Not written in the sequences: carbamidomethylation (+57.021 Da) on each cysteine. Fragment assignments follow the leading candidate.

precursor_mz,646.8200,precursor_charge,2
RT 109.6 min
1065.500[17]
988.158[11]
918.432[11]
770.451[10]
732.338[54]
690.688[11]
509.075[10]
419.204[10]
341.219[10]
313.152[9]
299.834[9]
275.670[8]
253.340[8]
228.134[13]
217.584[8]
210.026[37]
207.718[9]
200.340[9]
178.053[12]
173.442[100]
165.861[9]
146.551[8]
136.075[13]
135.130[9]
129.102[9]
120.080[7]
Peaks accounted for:
732.338 → y6
918.432 → y8
1065.500 → y9
228.134 → b2
120.080 → F immonium
Best hit: LNFSVPDDVMR
Certainty: very likely
Competing matches: nothing close
Formula: C56H89N15O18S | Calculated mass: 1291.6231 Da | Precursor mass error: +1.8 ppm | Protein: Sperm flagellar protein 1 (Spef1, Q99JL1) | Species: Mus musculus | Measured neutral mass: 1291.625 Da

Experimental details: In terms of species, the sample is from Mus musculus. Experimental condition: material: testis lysate; treatment: SLX/SLXL1 antibody immunoprecipitation. Cleavage enzyme: trypsin. Spectra were acquired by HCD fragmentation.